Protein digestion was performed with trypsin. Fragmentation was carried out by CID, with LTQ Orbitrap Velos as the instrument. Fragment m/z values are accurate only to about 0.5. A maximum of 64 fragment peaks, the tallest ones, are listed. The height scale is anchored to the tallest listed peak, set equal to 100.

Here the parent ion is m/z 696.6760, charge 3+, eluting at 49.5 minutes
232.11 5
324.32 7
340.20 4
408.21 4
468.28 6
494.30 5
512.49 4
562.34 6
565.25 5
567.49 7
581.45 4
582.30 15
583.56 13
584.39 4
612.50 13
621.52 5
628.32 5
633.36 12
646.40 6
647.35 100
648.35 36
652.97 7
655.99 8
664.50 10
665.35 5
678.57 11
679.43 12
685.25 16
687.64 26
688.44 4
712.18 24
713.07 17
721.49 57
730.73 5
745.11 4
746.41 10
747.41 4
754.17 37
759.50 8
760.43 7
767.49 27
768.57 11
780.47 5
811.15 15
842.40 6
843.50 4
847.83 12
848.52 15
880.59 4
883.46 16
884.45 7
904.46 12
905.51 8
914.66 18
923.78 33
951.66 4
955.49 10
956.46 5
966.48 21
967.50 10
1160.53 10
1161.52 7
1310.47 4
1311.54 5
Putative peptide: GGQPQNPYITQGSIPRPDY
Conf.: 0.99
Calculated mass: 2087.0072 Da
Mass error: -0.5 ppm
Neutral mass: 2087.006 Da
Residues whose order the peaks leave open: G1-Q3, T10-Q11, S13-I14, P15-R16, P17-Y19
What each peak is:
647.35	y5
721.49	b14++
754.17	y13++
648.35	y5 isotope
923.78	y16++
914.66	y16-H2O++
582.30	b6
811.15	y14++
612.50	b12-H2O++
847.83	b16++
679.43	b7
904.46	y8
955.49	b9
655.99	b13-H2O++
905.51	y8 isotope
324.32	y5++
567.49	y10++
842.40	b8
468.28	b5
621.52	b12++
956.46	b9 isotope
565.25	b6-NH3
340.20	b4
843.50	b8 isotope